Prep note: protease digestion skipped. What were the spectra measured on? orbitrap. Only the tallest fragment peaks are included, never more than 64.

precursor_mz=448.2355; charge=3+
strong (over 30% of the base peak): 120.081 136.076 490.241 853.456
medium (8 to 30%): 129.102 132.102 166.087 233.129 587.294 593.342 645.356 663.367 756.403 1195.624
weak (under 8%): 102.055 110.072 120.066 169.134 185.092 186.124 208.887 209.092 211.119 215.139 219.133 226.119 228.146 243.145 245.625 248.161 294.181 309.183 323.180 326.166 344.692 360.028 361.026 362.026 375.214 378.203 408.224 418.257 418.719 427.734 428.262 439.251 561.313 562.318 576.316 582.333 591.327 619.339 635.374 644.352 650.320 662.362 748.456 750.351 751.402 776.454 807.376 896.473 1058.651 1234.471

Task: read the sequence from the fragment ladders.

Since the precursor at m/z 448.2355 has charge 3+, its neutral mass is 1341.685 Da.

y series, read from the C-terminus, starting from water plus a proton (19.018):
y1 166.087: +147.069 = F
y2 294.181: +128.094 = K
y3 408.224: +114.043 = N
y5 593.342: +185.118 = a gap that fits G + K (order open)
y6 756.403: +163.061 = Y
y7 853.456: +97.053 = P
From the final y ion to the whole peptide (MH+): 489.24 = a gap, left open

The b series is read from the N-terminus and starts from a proton (1.007):
b2 228.146: +227.139 = a gap that fits A + R, or L/I + N, or Q + V (order open)
b3 375.214: +147.068 = F
b4 490.241: +115.027 = D
b5 587.294: +97.053 = P
b6 750.351: +163.057 = Y
b7 807.376: +57.025 = G

The complement of y 408.224 lies 128.10 from b 807.376: K

Sequence with mass gaps: [227.139 Da]FDPYGKNKF.

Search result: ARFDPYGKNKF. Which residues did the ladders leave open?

AR weighs 227.138, for the gap of 227.139.
The whole peptide comes to 1341.683 Da, against 1341.685 measured.

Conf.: very strong, 99%
Fragment annotation: 120.081 = immonium F | 136.076 = immonium Y | 166.087 = y1 | 186.124 = int(GK) | 211.119 = b2-NH3 | 228.146 = b2 | 243.145 = int(KN) | 245.625 = b4++ | 294.181 = y2 | 375.214 = b3 | 408.224 = y3 | 418.719 = y7-NH3++ | 428.262 = int(GKNK) | 490.241 = b4 | 576.316 = y5-NH3 | 587.294 = b5 | 593.342 = y5 | 750.351 = b6 | 756.403 = y6 | 807.376 = b7 | 853.456 = y7